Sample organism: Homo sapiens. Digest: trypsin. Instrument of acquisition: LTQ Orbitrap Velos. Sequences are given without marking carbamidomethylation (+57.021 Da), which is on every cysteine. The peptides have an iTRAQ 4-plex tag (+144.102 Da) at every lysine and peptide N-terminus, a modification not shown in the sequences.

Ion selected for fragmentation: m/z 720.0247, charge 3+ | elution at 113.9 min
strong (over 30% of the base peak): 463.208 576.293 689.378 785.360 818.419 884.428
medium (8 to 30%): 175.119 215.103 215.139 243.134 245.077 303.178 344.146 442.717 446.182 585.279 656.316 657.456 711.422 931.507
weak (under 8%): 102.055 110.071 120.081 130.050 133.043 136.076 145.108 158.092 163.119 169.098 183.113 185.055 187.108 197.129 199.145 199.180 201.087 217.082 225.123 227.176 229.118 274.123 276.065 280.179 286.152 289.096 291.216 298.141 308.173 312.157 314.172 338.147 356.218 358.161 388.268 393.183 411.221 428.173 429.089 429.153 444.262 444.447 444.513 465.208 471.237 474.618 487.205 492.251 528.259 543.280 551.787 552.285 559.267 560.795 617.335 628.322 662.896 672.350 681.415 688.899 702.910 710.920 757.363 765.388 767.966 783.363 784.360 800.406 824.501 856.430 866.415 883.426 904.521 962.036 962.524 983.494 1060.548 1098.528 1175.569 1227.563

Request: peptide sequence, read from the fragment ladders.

The precursor ion (m/z 720.0247, charge 3+) has a neutral mass of 2157.052 Da.

y series read C-terminus first; origin at water plus a proton (19.018):
y1 175.119: +156.101 = R
y2 303.178: +128.059 = Q
y3 463.208: +160.030 = C(+57.02)
y4 576.293: +113.085 = L/I
y5 689.378: +113.085 = L/I
y6 818.419: +129.041 = E
y7 931.507: +113.088 = L/I
y8 1060.548: +129.041 = E
y9 1175.569: +115.021 = D
Between the last y ion and the whole peptide (MH+): 982.49 = an unread stretch

b ions in order from the N-terminus, measured from a proton (1.007):
b1 308.173: +307.166 = Y with the terminal +144.10
b2 471.237: +163.064 = Y
b3 528.259: +57.022 = G
b4 585.279: +57.020 = G
b5 656.316: +71.037 = A
b6 785.360: +129.044 = E
b7 884.428: +99.068 = V
b8 983.494: +99.066 = V
b9 1098.528: +115.034 = D
b10 1227.563: +129.035 = E

Match: YYGGAEVVDEIELLCQR, calculated mass 2157.053 Da. The mass differences alone cannot distinguish L from I.

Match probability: 0.99
Peak annotations:
175.119	y1+
303.178	y2+
463.208	y3+
576.293	y4+
689.378	y5+
818.419	y6+
931.507	y7+
1060.548	y8+
1175.569	y9+
308.173	b1+
471.237	b2+
528.259	b3+
585.279	b4+
656.316	b5+
785.360	b6+
884.428	b7+
983.494	b8+
1098.528	b9+
1227.563	b10+
158.092	y1-NH3+
286.152	y2-NH3+
446.182	y3-NH3+
559.267	y4-NH3+
672.350	y5-NH3+
800.406	y6-H2O+
866.415	b7-H2O+
280.179	a1+
628.322	a5+
757.363	a6+
856.430	a7+
187.108	internal-VD-CO
199.145	internal-VV
199.180	internal-LL-CO
201.087	internal-AE
215.103	internal-VD
215.139	internal-EI-CO
217.082	internal-DE-CO
225.123	internal-EI-H2O
227.176	internal-LL
229.118	internal-EV
243.134	internal-EI
245.077	internal-DE
274.123	internal-LC
289.096	internal-CQ
314.172	internal-VVD
344.146	internal-VDE
356.218	internal-IEL
358.161	internal-DEI
487.205	internal-DEIE
102.055	Imm-E
133.043	Imm-C(cam)
136.076	Imm-Y
145.108	tag ion